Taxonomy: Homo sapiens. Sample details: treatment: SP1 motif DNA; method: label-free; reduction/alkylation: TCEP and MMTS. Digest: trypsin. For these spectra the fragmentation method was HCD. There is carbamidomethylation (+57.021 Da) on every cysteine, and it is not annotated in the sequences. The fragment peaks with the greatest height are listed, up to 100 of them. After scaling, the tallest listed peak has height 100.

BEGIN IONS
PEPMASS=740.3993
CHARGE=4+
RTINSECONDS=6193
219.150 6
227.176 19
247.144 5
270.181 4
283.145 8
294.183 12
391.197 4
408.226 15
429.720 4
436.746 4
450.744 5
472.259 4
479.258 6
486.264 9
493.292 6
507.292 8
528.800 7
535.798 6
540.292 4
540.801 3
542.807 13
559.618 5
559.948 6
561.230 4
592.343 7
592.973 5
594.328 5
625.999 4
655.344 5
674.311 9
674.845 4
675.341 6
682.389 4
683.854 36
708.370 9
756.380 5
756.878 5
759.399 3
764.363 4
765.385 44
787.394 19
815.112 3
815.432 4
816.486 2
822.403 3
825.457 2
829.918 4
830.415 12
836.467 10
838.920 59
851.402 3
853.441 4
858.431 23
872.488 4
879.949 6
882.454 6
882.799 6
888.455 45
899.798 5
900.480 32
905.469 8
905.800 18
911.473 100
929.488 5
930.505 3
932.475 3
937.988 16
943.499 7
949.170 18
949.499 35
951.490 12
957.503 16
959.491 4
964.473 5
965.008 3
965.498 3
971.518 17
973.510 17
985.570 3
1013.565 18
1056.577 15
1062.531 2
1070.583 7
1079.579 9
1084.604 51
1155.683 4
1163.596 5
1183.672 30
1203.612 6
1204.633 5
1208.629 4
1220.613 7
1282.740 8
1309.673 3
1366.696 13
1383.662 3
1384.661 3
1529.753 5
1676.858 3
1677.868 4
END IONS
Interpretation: IISSDRDLLAVVFYGTEKDKNSVNFK
Certainty: 99%
Alternative assignments: n/a
PTMs: none
Calculated monoisotopic mass: 2957.5498 Da
Mass error: +6.2 ppm
Bonds covered: 23 of 25
Protein: X-ray repair cross-complementing protein 6 (XRCC6, P12956)
Protein's organism: Homo sapiens
Precursor neutral mass: 2957.568 Da
Annotation: 219.150: internal-VF-CO, 227.176: b2, 247.144: internal-VF, 270.181: internal-AVV, 294.183: y2, 391.197: y3-NH3, 408.226: y3, 450.744: b8++, 507.292: y4, 540.292: y9++, 542.807: b10++, 559.618: y14+++, 559.948: y14+++ isotope, 592.343: b11++, 594.328: y5, 655.344: y11++, 674.845: y12-H2O++, 675.341: y12-NH3++, 683.854: y12++, 708.370: y6, 756.380: y13-H2O++, 756.878: y13-NH3++, 759.399: a7, 765.385: y13++, 787.394: b7, 815.112: y21+++, 825.457: b15++, 829.918: y14-H2O++, 830.415: y14-NH3++, 836.467: y7, 838.920: y14++, 853.441: y22+++, 872.488: a8, 879.949: y15-NH3++, 882.454: y23+++, 888.455: y15++, 900.480: b8, 911.473: y24+++, 929.488: y16-NH3++, 937.988: y16++, 949.170: y25+++, 949.499: y25+++ isotope, 951.490: y8, 965.008: y17-NH3++, 973.510: y17++, 985.570: a9, 1013.565: b9, 1079.579: y9, 1084.604: b10, 1155.683: a11, 1183.672: b11, 1208.629: y10, 1282.740: b12, 1309.673: y11, 1366.696: y12, 1529.753: y13